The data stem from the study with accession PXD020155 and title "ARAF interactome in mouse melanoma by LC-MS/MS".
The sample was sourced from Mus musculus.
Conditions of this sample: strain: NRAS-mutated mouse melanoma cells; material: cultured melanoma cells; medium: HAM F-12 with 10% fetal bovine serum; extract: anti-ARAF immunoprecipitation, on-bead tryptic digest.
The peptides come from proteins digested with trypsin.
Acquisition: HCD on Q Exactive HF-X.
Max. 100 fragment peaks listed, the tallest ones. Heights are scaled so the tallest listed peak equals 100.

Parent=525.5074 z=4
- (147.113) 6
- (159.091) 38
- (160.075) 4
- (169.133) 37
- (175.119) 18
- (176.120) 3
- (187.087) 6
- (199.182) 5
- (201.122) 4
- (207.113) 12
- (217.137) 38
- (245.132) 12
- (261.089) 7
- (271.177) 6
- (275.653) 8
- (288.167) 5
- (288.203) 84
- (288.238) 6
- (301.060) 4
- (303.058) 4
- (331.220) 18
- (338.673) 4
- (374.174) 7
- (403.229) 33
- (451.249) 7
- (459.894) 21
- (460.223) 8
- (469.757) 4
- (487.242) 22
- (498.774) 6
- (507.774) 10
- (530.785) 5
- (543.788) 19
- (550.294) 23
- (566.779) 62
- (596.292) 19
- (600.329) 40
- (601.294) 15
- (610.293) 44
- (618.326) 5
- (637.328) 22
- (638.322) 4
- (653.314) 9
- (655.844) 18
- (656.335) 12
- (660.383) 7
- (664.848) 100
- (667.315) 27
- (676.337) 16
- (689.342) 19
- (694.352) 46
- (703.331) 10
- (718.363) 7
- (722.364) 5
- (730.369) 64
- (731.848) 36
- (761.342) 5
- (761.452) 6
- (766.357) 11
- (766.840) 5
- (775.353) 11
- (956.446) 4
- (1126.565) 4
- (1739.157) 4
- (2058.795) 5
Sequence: YQRGLERNDSWGSFDLR
Confidence in the match: 99%
Lower-ranked matches: none in contention
PTMs: none | Elemental formula: C91H135N29O29 | Intensity explained: 50% | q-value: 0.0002 | Protein: FMR1-interacting protein NUFIP2 (Nufip2, Q5F2E7) | Location: 640-656 | Organism: Mus musculus
Explained peaks: immonium W (159.09); y1 (175.12); y1 M+1 (176.12); y2-NH3 (271.18); y4++ (275.65); y2 (288.20); y6-H2O++ (338.67); y3 (403.23); b4-H2O (487.24); y4 (550.29); b9++ (566.78); b5-H2O (600.33); b10-H2O++ (601.29); b10++ (610.29); b5 (618.33); y5 (637.33); y6-H2O (676.34); y6 (694.35); b11++ (703.33); b12++ (731.85); b13-H2O++ (766.36); b13-NH3++ (766.84); b13++ (775.35)